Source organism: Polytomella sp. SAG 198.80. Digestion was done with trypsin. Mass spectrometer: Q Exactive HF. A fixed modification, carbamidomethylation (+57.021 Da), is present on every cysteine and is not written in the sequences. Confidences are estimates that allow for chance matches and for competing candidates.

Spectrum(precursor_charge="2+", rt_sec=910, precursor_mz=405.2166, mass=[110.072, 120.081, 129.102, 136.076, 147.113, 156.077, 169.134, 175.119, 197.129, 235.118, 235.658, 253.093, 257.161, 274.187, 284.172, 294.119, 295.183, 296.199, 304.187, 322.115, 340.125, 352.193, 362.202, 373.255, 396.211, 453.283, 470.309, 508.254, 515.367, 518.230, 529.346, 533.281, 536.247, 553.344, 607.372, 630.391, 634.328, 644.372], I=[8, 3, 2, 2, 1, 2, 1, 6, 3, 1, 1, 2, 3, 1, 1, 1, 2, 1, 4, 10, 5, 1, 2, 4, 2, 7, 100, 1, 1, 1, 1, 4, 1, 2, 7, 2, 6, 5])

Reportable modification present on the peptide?
None to report.

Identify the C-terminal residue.
R, arginine.

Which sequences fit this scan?
SDHPVVR
Assignment confidence: 0.99

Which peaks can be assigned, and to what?
470.309	y4
322.115	b3-18
110.072	Imm-H
453.283	y4-17
607.372	y5
175.119	y1
340.125	b3
373.255	y3
304.187	y5(2+)
257.161	y2-17
197.129	int. PV
396.211	precursor-18(2+)
253.093	int. DH
235.658	y4(2+)
536.247	b5
508.254	a5
518.230	b5-18
274.187	y2
296.199	int. PVV
169.134	int. PV-28
235.118	int. HP

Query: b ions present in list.
b3 and b5.

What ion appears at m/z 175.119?
At m/z 175.119: y1, corresponding to the last residue (R), charge 1+.

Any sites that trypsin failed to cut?
Zero.